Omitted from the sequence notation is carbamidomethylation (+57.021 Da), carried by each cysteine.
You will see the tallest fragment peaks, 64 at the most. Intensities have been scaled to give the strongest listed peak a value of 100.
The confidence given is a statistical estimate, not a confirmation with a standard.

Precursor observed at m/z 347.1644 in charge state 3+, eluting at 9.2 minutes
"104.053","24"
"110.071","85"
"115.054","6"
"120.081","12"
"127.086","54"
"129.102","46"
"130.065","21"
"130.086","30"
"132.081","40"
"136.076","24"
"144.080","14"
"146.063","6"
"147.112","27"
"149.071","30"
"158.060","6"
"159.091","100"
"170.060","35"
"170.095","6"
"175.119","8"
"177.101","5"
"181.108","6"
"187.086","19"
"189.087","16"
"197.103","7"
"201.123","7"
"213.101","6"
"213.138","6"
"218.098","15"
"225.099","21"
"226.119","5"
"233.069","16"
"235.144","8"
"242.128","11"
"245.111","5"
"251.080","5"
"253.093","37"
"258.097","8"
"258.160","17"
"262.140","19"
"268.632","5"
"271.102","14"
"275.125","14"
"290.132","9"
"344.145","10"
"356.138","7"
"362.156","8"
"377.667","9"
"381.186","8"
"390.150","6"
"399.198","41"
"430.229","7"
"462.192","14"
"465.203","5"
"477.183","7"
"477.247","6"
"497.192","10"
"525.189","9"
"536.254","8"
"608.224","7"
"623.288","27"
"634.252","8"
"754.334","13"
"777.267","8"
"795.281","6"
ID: VWMSHHDK
Est. probability: 0.98
Modified residues: none
Calculated mass: 1038.4705 Da
Precursor error: +0.8 ppm
Intensity explained: 48%
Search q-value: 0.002
From protein: GMP synthase [glutamine-hydrolyzing] (DASC09_029500, A0AAV5QM50)
Position in protein: 134-141
Measured neutral mass: 1038.471 Da
Ions assigned:
y1	147.11
y2	262.14
y3	399.20
y4	536.25
y4^2	268.63
y5	623.29
y6	754.33
y6^2	377.67
y1-H2O	129.10
y1-NH3	130.09
y2-NH3	245.11
y3-H2O	381.19
y7-NH3^2	462.19
a2	258.16
internal SHH-H2O	344.15
internal MSH	356.14
internal SHH	362.16
internal HHD	390.15
internal SHHD	477.18
imm. M	104.05
imm. H	110.07
imm. W	159.09

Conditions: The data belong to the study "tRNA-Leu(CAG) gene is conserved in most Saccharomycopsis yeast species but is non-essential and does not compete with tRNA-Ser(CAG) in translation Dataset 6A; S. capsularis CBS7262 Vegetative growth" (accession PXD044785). Sample origin: Saccharomycopsis capsularis. Experimental condition: strain: CBS7262; material: cells; time: vegetative growth, 3 days; medium: YPD agar. Proteolysis was carried out with trypsin. Instrument = Q Exactive; fragmentation = HCD.